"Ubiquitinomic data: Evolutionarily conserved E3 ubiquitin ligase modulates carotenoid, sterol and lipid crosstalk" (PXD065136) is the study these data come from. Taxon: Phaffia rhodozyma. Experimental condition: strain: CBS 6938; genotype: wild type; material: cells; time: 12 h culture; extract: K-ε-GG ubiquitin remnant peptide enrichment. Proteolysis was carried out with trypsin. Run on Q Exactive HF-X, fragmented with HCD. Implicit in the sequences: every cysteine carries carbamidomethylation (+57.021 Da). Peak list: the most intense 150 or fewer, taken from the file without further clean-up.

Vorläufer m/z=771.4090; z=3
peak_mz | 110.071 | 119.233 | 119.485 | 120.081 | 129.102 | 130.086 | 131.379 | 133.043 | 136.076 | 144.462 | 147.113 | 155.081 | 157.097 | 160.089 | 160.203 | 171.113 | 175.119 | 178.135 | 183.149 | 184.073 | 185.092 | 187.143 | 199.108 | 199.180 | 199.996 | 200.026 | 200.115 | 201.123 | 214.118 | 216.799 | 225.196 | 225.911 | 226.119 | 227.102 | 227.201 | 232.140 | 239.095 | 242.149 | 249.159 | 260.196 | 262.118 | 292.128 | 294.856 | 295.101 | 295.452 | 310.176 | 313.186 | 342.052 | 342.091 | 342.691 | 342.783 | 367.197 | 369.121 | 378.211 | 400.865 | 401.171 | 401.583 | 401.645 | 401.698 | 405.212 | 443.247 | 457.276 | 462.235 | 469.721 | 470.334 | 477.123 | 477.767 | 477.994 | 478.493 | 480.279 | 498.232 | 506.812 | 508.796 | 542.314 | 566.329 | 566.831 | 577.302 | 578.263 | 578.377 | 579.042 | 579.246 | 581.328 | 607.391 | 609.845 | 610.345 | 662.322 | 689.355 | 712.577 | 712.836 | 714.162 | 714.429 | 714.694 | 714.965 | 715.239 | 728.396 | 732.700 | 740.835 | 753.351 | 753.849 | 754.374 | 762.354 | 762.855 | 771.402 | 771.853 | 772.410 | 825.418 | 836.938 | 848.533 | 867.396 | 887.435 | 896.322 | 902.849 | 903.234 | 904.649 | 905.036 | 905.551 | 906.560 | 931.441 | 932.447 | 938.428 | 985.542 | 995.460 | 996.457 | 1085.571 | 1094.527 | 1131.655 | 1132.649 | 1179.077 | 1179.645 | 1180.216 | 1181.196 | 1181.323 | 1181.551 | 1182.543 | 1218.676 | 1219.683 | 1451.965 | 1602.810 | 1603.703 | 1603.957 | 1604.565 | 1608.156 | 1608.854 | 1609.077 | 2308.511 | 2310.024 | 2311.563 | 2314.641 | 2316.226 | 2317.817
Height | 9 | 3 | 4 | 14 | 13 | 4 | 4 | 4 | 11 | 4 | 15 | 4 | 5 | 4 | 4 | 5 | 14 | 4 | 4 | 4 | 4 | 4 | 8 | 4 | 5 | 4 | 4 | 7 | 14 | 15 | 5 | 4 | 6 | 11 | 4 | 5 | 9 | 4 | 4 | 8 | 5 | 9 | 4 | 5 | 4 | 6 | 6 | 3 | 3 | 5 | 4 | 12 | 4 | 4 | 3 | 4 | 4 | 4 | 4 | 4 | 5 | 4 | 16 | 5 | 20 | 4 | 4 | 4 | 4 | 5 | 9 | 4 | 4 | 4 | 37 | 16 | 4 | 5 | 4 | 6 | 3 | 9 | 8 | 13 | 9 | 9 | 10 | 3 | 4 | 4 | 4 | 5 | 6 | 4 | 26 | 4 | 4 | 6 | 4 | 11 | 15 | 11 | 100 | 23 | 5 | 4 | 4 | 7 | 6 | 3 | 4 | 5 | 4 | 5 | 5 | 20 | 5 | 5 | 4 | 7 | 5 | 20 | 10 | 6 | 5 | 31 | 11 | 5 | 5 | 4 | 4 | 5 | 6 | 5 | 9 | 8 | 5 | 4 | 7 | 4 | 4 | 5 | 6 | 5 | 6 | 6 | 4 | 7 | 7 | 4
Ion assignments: 147.113 (y1) | 260.196 (y2) | 187.143 (y3(2+)) | 470.334 (y4) | 607.391 (y5) | 848.533 (y8) | 905.551 (y9) | 1131.655 (y11) | 566.329 (y11(2+)) | 1218.676 (y12) | 609.845 (y12(2+)) | 867.396 (b6) | 938.428 (b7) | 469.721 (b7(2+)) | 995.460 (b8) | 498.232 (b8(2+)) | 1094.527 (b9) | 1181.551 (b10) | 129.102 (y1-18) | 130.086 (y1-17) | 508.796 (y10-18(2+)) | 378.211 (a2) | 771.402 (p(3+)) | 242.149 (internal GAL) | 110.071 (imm. H) | 120.081 (imm. F) | 136.076 (imm. Y) | 566.831 (y11(2+) isotope) | 610.345 (y12(2+) isotope) | 906.560 (y9 isotope) | 996.457 (b8 isotope) | 1132.649 (y11 isotope) | 1219.683 (y12 isotope)
Shortlist:
1. K[GG]YNFEAAGVSPEGGALHPLLK (prob. 99%)
PTMs: a diglycine remnant of ubiquitin on K1 | Calculated mass: 2311.1961 Da | Cleavages seen: 12 of 20 | Organism: Phaffia rhodozyma | Measured neutral mass: 2311.205 Da